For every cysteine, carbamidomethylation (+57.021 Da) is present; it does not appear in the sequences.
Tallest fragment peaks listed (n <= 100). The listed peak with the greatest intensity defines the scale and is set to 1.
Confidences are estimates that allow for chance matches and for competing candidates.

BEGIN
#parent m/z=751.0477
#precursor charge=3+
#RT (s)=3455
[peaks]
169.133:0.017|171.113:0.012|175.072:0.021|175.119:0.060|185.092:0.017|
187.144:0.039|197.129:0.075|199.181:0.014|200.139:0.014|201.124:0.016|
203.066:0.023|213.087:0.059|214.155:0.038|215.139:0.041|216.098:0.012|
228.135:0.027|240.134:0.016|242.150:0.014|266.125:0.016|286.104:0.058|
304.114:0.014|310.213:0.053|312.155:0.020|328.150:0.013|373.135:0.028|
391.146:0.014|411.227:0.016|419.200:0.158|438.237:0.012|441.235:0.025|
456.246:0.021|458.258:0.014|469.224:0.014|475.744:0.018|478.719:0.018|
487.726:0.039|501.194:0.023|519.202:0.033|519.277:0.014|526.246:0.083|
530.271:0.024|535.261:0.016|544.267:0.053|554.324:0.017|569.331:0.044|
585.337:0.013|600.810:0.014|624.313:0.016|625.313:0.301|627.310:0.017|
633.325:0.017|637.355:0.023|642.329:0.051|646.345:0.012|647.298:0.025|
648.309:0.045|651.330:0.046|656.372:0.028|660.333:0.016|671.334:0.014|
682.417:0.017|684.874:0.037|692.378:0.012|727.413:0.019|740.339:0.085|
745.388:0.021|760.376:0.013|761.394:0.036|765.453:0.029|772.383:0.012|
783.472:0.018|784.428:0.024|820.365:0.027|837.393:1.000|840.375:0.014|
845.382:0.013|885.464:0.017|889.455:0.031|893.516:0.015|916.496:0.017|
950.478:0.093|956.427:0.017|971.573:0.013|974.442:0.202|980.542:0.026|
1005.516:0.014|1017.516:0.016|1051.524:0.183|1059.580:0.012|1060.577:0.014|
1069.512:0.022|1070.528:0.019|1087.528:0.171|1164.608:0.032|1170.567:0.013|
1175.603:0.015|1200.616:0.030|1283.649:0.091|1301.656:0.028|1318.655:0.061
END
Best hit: DSTSQKPTELLTLPDVGYMR (confidence 0.99)
Modified residues: none | Calculated mass: 2250.1202 Da | Precursor error: +0.5 ppm | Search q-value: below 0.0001 | Taxon: Photorhabdus laumondii | Observed mass: 2250.121 Da
Explained peaks: 175.072: a2+; 175.119: y1+; 185.092: PD-CO internal; 187.144: LT-CO internal; 197.129: LT-H2O internal; 203.066: b2+; 213.087: PD internal; 215.139: LT internal; 216.098: SQ internal; 286.104: b3-H2O+; 304.114: b3+; 312.155: PDV internal; 328.150: PTE internal; 373.135: b4-H2O+; 391.146: b4+; 419.200: y7++; 441.235: PTEL internal; 456.246: KPTE internal; 469.224: y3+; 475.744: y8++; 478.719: b9-H2O++; 487.726: b9++; 501.194: b5-H2O+; 519.202: b5+; 526.246: y4+; 535.261: b10-H2O++; 544.267: b10++; 554.324: PTELL internal; 600.810: b11++; 625.313: y5+; 642.329: b12-H2O++; 647.298: b6+; 651.330: b12++; 740.339: y6+; 820.365: y7-NH3+; 837.393: y7+; 950.478: y8+; 956.427: b9-H2O+; 974.442: b9+; 1051.524: y9+; 1069.512: b10-H2O+; 1070.528: b10-H2O+ iso1; 1087.528: b10+; 1164.608: y10+; 1200.616: b11+; 1283.649: b12-H2O+; 1301.656: b12+

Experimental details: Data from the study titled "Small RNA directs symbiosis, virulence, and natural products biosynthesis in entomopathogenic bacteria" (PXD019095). The analysed material came from Photorhabdus laumondii. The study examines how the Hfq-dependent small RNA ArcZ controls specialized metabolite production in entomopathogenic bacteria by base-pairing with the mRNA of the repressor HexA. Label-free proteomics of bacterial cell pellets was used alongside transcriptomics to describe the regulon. For digestion, trypsin was used. The instrument in this experiment was Q Exactive.